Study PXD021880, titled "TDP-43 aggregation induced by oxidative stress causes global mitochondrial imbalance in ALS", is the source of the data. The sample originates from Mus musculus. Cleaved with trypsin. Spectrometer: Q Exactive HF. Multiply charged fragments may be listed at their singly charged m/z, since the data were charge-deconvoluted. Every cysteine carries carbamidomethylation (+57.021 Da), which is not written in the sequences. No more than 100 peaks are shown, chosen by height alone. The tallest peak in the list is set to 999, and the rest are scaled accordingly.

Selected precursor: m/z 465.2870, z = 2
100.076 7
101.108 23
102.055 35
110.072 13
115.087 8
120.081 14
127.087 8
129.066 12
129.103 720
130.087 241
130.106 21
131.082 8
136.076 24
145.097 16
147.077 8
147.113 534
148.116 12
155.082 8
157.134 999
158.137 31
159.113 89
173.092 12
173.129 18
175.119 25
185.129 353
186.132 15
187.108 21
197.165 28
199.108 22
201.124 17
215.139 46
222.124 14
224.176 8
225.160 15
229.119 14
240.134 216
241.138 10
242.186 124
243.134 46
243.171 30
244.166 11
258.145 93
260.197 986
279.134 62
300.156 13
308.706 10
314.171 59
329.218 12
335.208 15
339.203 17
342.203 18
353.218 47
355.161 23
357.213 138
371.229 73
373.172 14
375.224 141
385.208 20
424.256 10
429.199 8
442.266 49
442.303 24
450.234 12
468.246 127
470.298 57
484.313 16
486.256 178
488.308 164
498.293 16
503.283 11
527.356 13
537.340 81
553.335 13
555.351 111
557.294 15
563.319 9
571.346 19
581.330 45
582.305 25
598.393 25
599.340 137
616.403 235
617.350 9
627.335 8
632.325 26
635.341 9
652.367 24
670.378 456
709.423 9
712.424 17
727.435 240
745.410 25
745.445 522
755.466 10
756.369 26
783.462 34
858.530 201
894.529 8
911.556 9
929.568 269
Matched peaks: 147.113 is y1+ +K | 260.197 is y2+ +L | 375.224 is y3+ +D | 488.308 is y4+ +I | 616.403 is y5+ +K | 308.706 is y5++ | 745.445 is y6+ +E | 858.530 is y7+ +L | 185.129 is b2+ +AL | 314.171 is b3+ +E | 442.266 is b4+ +K | 555.351 is b5+ +I | 670.378 is b6+ +D | 783.462 is b7+ +L | 129.103 is y1-H2O+ | 130.087 is y1-NH3+ | 242.186 is y2-H2O+ | 243.171 is y2-NH3+ | 357.213 is y3-H2O+ | 470.298 is y4-H2O+ | 598.393 is y5-H2O+ | 727.435 is y6-H2O+ | 424.256 is b4-H2O+ | 537.340 is b5-H2O+ | 652.367 is b6-H2O+ | 157.134 is a2+ | 527.356 is a5+ | 755.466 is a7+ | 929.568 is precursor+ | 201.124 is int ID-CO | 215.139 is int LE-CO | 229.119 is int ID | 240.134 is int EK-H2O | 243.134 is int LE | 258.145 is int EK | 342.203 is int IDL | 353.218 is int LEK-H2O | 371.229 is int LEK | 484.313 is int LEKI | 486.256 is int EKID | 101.108 is K immonium | 102.055 is E immonium | 130.106 is y1-H2O+ isotope | 148.116 is y1+ isotope | 158.137 is a2+ isotope | 186.132 is b2+ isotope | 241.138 is int EK-H2O isotope
Ranking:
  ALEKIDLK: 99%
Formula: C42H76N10O13
Calculated mass: 928.5593 Da
Error: +0.1 ppm
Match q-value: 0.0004
Protein match: Large ribosomal subunit protein uL3 (Rpl3, P27659)
Position in protein: 359-366
Taxon: Mus musculus
Precursor neutral mass: 928.559 Da
Stretches of unproven order: none